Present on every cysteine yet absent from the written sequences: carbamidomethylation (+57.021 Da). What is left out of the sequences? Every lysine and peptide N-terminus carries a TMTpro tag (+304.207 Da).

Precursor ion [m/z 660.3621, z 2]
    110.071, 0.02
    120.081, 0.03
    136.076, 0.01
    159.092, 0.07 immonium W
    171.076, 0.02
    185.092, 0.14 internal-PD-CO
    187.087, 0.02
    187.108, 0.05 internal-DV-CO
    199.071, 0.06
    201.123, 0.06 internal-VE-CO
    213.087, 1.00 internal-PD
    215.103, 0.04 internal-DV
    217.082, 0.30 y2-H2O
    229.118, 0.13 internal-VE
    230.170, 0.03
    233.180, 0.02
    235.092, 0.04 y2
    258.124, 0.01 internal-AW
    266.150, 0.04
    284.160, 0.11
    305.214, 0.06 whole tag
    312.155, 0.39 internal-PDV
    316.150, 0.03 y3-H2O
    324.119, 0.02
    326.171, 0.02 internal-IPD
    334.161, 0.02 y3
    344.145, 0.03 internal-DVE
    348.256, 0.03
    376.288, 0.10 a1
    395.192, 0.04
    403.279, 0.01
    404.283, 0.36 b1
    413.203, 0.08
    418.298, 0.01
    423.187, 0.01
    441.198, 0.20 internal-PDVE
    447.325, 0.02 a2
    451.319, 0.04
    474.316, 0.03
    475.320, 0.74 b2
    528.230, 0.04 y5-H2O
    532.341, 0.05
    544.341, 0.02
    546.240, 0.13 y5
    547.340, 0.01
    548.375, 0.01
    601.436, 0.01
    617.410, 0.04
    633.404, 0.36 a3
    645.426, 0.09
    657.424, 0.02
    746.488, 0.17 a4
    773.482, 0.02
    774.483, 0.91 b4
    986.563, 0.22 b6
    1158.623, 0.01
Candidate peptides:
* VAWIPDVES (98%)
Chemical formula: C55[13C]7H95N11[15N]2O18
Calculated monoisotopic mass: 1318.7094 Da
Precursor error: +0.2 ppm
Matched intensity: 86%
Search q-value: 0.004
Protein match: Secretogranin-2 (Scg2, P10362)

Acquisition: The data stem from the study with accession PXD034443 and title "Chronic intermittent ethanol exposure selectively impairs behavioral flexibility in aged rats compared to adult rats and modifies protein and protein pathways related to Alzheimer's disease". In terms of species, the sample is from Rattus norvegicus. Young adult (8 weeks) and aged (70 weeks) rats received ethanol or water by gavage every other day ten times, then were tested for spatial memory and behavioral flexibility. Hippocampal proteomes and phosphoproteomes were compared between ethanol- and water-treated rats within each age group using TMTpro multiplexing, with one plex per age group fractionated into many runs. Recorded for this sample: material: hippocampus; time: aged (70 weeks old at start); tmt mix: ethanol gavage and water gavage rats; fraction: 24. Proteins were subjected to digestion with trypsin. Spectrometer: Q Exactive HF.